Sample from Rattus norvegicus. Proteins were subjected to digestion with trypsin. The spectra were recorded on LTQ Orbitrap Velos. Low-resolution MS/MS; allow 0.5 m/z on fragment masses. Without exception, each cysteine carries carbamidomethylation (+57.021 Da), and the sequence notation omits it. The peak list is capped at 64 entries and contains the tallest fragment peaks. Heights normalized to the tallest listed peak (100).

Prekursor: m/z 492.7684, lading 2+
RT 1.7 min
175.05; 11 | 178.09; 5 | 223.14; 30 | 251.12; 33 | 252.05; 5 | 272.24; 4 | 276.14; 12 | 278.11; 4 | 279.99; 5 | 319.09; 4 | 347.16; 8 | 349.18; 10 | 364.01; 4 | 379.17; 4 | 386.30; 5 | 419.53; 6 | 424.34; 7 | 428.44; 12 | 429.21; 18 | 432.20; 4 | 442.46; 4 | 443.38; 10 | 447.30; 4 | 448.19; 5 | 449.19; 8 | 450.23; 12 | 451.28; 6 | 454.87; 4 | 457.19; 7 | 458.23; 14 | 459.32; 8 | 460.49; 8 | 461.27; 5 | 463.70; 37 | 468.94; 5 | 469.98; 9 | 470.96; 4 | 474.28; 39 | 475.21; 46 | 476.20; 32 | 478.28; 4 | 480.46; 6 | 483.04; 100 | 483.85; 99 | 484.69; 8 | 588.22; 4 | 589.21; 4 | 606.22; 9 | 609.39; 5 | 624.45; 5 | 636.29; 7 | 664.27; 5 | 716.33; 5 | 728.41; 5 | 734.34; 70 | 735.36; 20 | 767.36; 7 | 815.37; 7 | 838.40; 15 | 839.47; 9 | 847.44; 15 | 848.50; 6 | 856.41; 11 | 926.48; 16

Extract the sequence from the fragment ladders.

For the precursor at m/z 492.7684 in charge state 2+, the neutral mass is 983.522 Da.

For the y series, read from the C-terminus and start from water plus a proton (19.018):
y ion 349.18: +330.16 = a gap, not read here
y ion 478.28: +129.10 = E
y ion 606.22: +127.94 = K/Q
y ion 734.34: +128.12 = K/Q
y ion 847.44: +113.10 = L/I
From the final y ion to the whole peptide (MH+): 137.09 = H

b ions in order from the N-terminus, measured from a proton (1.007):
b2 251.12: +250.11 = tentatively H + L/I, or S + Y, order unknown
b3 379.17: +128.05 = K/Q
b5 636.29: +257.12 = tentatively A + W, or C(+57.02) + P, or E + K/Q, or R + T, order unknown
b6 767.36: +131.07 = M
b7 838.40: +71.04 = A
From the last b ion to the whole peptide (MH+ - H2O): 128.12 = K/Q

It matches HIKQEMAK, which is 983.522 Da by calculation. Note that the steps do not separate L from I or K from Q.

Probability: 0.99
Ions assigned: 223.14 a2 | 251.12 b2 | 349.18 y3 | 379.17 b3 | 424.34 y7 2+ | 478.28 y4 | 588.22 y5-H2O | 606.22 y5 | 636.29 b5 | 716.33 y6-H2O | 734.34 y6 | 735.36 y6 isotope | 767.36 b6 | 838.40 b7 | 839.47 b7 isotope | 847.44 y7 | 848.50 y7 isotope